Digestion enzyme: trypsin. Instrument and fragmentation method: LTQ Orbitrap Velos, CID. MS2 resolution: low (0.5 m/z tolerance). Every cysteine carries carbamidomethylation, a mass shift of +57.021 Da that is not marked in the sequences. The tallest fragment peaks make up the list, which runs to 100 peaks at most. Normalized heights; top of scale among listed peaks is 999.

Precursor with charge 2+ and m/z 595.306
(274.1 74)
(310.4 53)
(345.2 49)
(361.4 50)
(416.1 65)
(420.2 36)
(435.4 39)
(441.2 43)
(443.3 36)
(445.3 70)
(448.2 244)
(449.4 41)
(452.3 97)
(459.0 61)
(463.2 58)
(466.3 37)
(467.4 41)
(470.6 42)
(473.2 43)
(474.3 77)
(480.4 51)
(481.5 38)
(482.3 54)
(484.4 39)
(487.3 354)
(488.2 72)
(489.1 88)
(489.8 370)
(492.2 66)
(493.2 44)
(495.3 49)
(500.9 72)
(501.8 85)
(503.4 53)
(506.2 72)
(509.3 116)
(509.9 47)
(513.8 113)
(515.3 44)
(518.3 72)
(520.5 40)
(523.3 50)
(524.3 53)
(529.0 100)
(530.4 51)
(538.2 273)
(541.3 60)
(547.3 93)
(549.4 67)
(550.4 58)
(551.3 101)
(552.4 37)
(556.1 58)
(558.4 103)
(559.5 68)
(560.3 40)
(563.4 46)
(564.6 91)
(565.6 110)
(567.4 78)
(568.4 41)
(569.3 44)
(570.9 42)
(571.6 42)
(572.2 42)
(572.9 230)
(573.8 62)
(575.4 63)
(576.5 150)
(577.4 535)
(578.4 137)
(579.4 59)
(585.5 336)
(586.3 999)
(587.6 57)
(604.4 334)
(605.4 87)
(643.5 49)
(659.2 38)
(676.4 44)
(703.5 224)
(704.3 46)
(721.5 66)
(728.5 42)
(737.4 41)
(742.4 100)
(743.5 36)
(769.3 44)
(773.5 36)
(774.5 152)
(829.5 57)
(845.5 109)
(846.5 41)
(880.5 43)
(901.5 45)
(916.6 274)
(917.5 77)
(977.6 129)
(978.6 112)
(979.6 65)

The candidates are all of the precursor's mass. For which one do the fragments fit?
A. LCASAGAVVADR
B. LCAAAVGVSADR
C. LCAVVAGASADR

B, which is LCAAAVGVSADR.

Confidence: very strong
Assignments: 487.3 [b(5)] | 604.4 [y(6)] | 916.6 [y(10)] | 448.2 [y(4)] | 703.5 [y(7)] | 774.5 [y(8)] | 845.5 [y(9)] | 558.4 [a(6)] | 742.4 [b(8)] | 547.3 [y(5)] | 605.4 [y(6) isotope] | 917.5 [y(10) isotope] | 488.2 [b(5) isotope] | 829.5 [b(9)] | 345.2 [b(3)] | 704.3 [y(7) isotope] | 846.5 [y(9) isotope] | 449.4 [y(4) isotope] | 743.5 [b(8) isotope]